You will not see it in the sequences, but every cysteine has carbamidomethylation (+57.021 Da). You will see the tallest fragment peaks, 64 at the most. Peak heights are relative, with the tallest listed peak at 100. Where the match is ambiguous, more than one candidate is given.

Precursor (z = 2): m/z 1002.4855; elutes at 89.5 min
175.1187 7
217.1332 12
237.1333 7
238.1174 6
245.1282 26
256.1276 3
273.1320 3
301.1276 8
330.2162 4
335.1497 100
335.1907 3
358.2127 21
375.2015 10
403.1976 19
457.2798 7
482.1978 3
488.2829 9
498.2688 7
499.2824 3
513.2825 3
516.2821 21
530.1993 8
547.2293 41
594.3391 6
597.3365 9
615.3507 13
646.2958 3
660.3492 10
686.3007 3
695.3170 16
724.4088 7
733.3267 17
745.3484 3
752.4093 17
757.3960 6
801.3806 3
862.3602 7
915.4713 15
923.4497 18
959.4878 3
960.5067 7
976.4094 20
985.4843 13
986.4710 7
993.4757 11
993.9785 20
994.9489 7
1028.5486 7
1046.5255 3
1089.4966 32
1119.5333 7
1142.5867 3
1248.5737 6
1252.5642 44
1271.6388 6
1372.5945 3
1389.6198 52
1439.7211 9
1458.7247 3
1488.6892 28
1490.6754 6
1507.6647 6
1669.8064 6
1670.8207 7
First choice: ASPFIVHYINESVPDCR 99%
Mods: only the fixed ones
Molecular formula: C89H134N24O27S
Error: -0.3 ppm
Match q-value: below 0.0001
Species: Nematostella vectensis
Fragment annotation:
y2+ 335.1497
y11+ 1389.6198
y10+ 1252.5642
y4+ 547.2293
y9+ 1089.4966
y12+ 1488.6892
internal-PF 245.1282
internal-PFI 358.2127
b5+ 516.2821
y8+ 976.4094
p-NH3++ 993.9785
b4+ 403.1976
y15++ 923.4497
b7+ 752.4093
y6+ 733.3267
y11++ 695.3170
b8+ 915.4713
b6+ 615.3507
internal-PF-CO 217.1332
p-H2O++ 993.4757
a4+ 375.2015
b13-H2O+ 1439.7211
b6-H2O+ 597.3365
a5+ 488.2829
internal-HY 301.1276
y4-NH3+ 530.1993
b9+ 1028.5486
y7+ 862.3602
internal-VH 237.1333
b15+ 13C 1670.8207
b5-H2O+ 498.2688
y1+ 175.1187
a7+ 724.4088
internal-PFIV 457.2798
b3-H2O+ 238.1174
b15+ 1669.8064
internal-PFIVH 594.3391
b11+ 1271.6388
b10+ 1142.5867
internal-IVHY 513.2825
internal-HY-CO 273.1320
y5+ 646.2958
y13++ 801.3806
y11-NH3+ 1372.5945
b3+ 256.1276
y11-H2O++ 686.3007

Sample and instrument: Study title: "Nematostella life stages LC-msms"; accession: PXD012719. Sample: Nematostella vectensis. The proteins were cleaved with trypsin. Fragmentation: HCD; instrument: Q Exactive.